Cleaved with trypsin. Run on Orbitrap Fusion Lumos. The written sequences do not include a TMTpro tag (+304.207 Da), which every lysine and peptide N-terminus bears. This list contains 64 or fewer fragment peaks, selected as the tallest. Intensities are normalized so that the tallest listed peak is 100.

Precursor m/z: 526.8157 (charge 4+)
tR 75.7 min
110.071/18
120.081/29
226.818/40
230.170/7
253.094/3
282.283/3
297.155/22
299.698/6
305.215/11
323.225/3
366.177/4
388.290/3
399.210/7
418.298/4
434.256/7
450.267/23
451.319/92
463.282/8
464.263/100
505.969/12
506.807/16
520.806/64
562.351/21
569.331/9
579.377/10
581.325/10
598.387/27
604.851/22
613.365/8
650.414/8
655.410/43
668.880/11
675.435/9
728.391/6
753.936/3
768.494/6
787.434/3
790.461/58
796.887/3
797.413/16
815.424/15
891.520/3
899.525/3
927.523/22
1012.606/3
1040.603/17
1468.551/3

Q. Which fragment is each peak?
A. 451.319 [y1 +K], 598.387 [y2 +F], 299.698 [y2++], 655.410 [y3 +G], 768.494 [y4 +I], 463.282 [b2 +GT], 562.351 [b3 +V], 675.435 [b4 +I], 790.461 [b5 +D], 927.523 [b6 +H], 464.263 [b6++], 1040.603 [b7 +I], 520.806 [b7++], 569.331 [b8++ +P], 604.851 [b9++ +A], 668.880 [b10++ +Q], 753.936 [b12++ +IG], 899.525 [a6], 1012.606 [a7], 253.094 [int. DH], 297.155 [int. PAQ], 366.177 [int. IDH], 110.071 [Imm-H], 120.081 [Imm-F], 305.215 [whole tag]

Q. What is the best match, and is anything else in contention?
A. GTVIDHIPAQIGFK - very high, 99%